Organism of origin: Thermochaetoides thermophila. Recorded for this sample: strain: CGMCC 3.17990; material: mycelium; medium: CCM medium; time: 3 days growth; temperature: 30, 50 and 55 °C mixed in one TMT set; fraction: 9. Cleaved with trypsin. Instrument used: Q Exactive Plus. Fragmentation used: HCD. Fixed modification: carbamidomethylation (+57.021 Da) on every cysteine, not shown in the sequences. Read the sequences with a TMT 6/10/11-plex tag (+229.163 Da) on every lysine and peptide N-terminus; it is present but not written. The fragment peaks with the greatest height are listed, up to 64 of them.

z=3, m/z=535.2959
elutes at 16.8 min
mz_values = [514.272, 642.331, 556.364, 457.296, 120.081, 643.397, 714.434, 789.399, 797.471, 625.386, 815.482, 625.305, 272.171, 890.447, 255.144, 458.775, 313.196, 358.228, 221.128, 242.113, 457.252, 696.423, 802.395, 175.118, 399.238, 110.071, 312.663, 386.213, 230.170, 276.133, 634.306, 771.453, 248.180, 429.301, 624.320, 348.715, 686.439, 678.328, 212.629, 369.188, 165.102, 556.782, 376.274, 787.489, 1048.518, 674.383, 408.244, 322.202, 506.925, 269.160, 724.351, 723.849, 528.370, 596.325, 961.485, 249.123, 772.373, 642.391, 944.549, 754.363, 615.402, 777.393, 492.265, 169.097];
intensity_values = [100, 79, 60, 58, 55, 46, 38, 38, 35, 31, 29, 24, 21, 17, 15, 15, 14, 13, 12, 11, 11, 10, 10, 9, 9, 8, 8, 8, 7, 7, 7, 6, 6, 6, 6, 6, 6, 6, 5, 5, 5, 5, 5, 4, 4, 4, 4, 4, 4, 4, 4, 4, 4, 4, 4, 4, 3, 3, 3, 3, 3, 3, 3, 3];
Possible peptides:
1. GAVVSATFQGANPR | confident
Mods: only the fixed ones | Formula: C67[13C]4H115N20[15N]O21 | Backbone bonds with an ion: 12 of 13 | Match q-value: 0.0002 | Species: Chaetomium thermophilum | Precursor neutral mass: 1602.866 Da | Order taken from the database: G1-A2
Fragment annotation:
immonium F: 120.081
y1+: 175.118
TF-CO internal: 221.128
tag ion: 230.170
TF internal: 249.123
y2-NH3+: 255.144
y2+: 272.171
FQ internal: 276.133
b2+: 358.228
y3-NH3+: 369.188
y3+: 386.213
a3+: 429.301
y4+: 457.252
b3+: 457.296
y5+: 514.272
a4+: 528.370
b4+: 556.364
a5+: 615.402
y6-NH3+: 625.305
b5-H2O+: 625.386
y6+: 642.331
b5+: 643.397
a6+: 686.439
b6-H2O+: 696.423
b6+: 714.434
y7-NH3+: 772.373
a7+: 787.489
y7+: 789.399
b7-H2O+: 797.471
b7+: 815.482
y8+: 890.447
y9+: 961.485
y10+: 1048.518